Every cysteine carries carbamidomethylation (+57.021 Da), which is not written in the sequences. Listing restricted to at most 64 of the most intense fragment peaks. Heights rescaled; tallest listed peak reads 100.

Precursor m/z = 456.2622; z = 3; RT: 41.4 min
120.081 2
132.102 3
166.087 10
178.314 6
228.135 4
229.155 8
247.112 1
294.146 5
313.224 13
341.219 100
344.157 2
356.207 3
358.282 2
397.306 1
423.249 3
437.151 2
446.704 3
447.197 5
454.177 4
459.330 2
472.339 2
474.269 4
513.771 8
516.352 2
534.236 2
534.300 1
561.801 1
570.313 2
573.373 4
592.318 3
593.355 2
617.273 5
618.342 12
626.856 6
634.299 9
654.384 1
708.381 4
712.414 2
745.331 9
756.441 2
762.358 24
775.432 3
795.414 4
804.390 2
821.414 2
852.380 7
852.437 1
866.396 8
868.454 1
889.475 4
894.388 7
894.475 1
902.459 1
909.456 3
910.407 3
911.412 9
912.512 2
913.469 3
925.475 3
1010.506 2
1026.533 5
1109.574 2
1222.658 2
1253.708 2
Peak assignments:
y1	132.102
c3	358.282
c4	459.330
y10++	513.771
c5	516.352
b11++	561.801
c11++	570.313
c6	573.373
z5	593.355
b12++	618.342
c12++	626.856
z6	708.381
c8	775.432
z7	795.414
z8	852.437
y8	868.454
c9	889.475
z9	909.456
y9	925.475
z10	1010.506
y10	1026.533
z11	1109.574
z12	1222.658
Peptide matches:
- KIVTGGSDNHLIL, probability 0.99
Mass error: +2.3 ppm
Matched intensity: 22%
Backbone bonds with an ion: 11 of 12
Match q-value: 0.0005
From protein: Serine hydroxymethyltransferase, cytosolic (SHMT1, P34896)
Protein's organism: Homo sapiens
Precursor neutral mass: 1365.765 Da

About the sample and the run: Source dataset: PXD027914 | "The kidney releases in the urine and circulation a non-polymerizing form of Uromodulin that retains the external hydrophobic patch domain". Source organism: Homo sapiens. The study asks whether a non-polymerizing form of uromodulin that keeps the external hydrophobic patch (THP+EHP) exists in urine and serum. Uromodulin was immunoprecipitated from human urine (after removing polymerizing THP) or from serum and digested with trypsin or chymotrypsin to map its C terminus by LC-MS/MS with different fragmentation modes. Sample conditions: method: Orbitrap Fusion Lumos, chymotrypsin digest, EThcD. Proteins were subjected to digestion with chymotrypsin. Fragmentation used: EThcD.